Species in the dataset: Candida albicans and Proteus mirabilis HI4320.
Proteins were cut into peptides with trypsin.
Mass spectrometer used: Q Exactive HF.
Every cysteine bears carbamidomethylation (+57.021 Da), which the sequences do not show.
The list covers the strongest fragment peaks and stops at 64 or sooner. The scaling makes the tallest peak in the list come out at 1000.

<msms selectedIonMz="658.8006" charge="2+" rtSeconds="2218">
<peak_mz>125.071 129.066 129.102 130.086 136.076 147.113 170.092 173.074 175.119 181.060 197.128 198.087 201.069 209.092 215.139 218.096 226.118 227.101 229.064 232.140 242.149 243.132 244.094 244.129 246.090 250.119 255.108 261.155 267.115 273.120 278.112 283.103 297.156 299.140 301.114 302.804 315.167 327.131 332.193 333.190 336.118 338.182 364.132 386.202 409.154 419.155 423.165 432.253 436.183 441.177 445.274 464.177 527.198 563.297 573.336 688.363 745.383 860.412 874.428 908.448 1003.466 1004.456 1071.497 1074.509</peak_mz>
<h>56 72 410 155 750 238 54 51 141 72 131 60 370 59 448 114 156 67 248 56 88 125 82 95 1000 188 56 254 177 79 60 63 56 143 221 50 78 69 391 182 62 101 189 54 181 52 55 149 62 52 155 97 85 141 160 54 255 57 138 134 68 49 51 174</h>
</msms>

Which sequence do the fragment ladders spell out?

A neutral mass of 1315.587 Da follows from the precursor at m/z 658.8006 with charge 2+.

y ladder, starting at 19.018 for water plus a proton, read from the C-terminus:
y1 147.113: +128.095 = K
y2 261.155: +114.042 = N
y3 332.193: +71.038 = A
y4 445.274: +113.081 = L/I
y? 573.336: +128.062 = a gap that fits Q, or A + G (order open)
y? 688.363: +115.027 = D
y? 745.383: +57.020 = G
y? 908.448: +163.065 = Y
Mass difference, last y ion to MH+: 408.15 = an open gap

b series read N-terminus first; origin at a proton (1.007):
b2 246.090: +245.083 = a gap that fits M + N (order open)
b3 409.154: +163.064 = Y

These singly charged ions give only part of the sequence: <245.083>YYGD<128.062>LANK. I and L are not distinguished.

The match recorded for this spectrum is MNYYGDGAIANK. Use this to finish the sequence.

245.083 Da is MN, whose residues add up to 245.083.
128.062 Da is GA, whose residues add up to 128.059.
The whole peptide comes to 1315.587 Da, against 1315.587 measured.

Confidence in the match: 99%
Peaks accounted for: 129.066 (int. GA), 129.102 (y(1)-H2O), 130.086 (y(1)-NH3), 136.076 (Imm-Y), 147.113 (y(1)), 218.096 (a(2)), 229.064 (b(2)-NH3), 242.149 (int. GAI), 244.094 (int. DGA), 244.129 (y(2)-NH3), 246.090 (b(2)), 250.119 (int. NY-CO), 261.155 (y(2)), 278.112 (int. NY), 299.140 (int. YY-CO), 301.114 (int. GDGA), 315.167 (y(3)-NH3), 327.131 (int. YY), 332.193 (y(3)), 336.118 (int. YGD), 409.154 (b(3)), 441.177 (int. NYY), 445.274 (y(4)), 573.336 (y(6)), 688.363 (y(7)), 745.383 (y(8)), 908.448 (y(9))